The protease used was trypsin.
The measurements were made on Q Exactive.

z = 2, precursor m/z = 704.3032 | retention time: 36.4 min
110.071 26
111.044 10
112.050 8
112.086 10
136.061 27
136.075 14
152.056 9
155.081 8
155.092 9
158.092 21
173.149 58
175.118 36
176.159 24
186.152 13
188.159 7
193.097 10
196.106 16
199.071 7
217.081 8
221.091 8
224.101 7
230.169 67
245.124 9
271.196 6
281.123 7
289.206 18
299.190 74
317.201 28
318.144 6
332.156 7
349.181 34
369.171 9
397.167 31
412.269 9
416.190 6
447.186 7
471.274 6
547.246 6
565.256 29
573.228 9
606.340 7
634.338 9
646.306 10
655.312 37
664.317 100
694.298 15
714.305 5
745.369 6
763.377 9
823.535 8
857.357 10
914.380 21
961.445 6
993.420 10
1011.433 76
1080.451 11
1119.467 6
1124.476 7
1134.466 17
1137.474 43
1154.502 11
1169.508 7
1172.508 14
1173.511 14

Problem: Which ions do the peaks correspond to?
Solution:
y1: 175.118
y3: 349.181
y5: 565.256
y6: 694.298
y7: 857.357
y8: 914.380
y9: 1011.433
b1: 397.167
b4: 714.305
y1-NH3: 158.092
y2-NH3: 245.124
y3-NH3: 332.156
y5-H2O: 547.246
y9-H2O: 993.420
b5-H3PO4: 745.369
b7-H3PO4: 961.445
a1: 369.171
precursor-H3PO4²⁺: 655.312
internal-PGY: 318.144
internal-PGYE: 447.186
immonium R-NH3: 112.086
immonium Y: 136.075
intact tag: 230.169

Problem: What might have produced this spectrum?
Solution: [TMT6plex]-S[Phospho]PGYESESSR - almost certain

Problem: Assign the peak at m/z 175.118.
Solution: That's y1 at m/z 175.118, in other words the last residue (R), charge 1+.

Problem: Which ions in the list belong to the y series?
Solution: y1, y3, y5, y6, y7, y8 and y9.

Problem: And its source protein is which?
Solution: Zinc finger protein 768 (ZNF768, Q9H5H4), residues 139 to 148.